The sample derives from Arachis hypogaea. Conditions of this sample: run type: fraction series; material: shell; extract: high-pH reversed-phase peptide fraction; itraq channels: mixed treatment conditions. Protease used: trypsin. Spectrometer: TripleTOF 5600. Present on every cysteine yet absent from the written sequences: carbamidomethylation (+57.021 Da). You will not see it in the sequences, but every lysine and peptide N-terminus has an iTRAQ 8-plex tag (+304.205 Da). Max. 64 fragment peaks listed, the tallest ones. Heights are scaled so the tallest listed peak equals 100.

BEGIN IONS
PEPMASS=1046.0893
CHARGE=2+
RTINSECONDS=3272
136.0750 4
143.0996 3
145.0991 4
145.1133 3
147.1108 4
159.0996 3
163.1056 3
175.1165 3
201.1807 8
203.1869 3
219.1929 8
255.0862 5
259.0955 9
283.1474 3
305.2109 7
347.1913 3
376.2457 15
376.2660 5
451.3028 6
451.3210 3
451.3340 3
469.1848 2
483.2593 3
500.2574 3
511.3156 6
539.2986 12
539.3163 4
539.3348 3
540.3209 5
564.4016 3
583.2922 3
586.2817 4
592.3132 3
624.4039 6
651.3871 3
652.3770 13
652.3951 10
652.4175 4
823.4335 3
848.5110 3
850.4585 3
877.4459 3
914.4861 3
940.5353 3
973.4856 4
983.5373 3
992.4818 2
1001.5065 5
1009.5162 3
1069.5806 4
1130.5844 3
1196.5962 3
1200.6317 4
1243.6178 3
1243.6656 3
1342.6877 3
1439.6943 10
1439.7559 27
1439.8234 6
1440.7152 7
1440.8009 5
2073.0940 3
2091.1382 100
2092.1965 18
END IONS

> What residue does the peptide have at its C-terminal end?
Arginine (R)

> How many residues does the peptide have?
A total of 16 residues.

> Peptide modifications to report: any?
No reportable modification.

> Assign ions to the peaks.
2091.14: p, 1439.76: y13, 376.25: b1, 652.40: b3, 305.21: tag ion, 624.40: a3, 511.32: a2, 1001.51: y9, 539.32: b2, 136.08: immonium Y, 914.49: y8, 848.51: b5, 175.12: y1, 1342.69: y12, 1243.62: y11

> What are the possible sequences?
AYLPVIESFGFSSTLR
Confidence in the match: 0.99
Could also be: none close

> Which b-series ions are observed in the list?
b1, b2, b3 and b5.

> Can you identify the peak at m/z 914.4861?
The peak at m/z 914.4861 is assigned to y8, which represents the last 8 residues (FGFSSTLR), charge 1+.

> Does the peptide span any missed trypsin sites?
Zero missed sites.

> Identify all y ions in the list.
y1, y8, y9, y11, y12 and y13.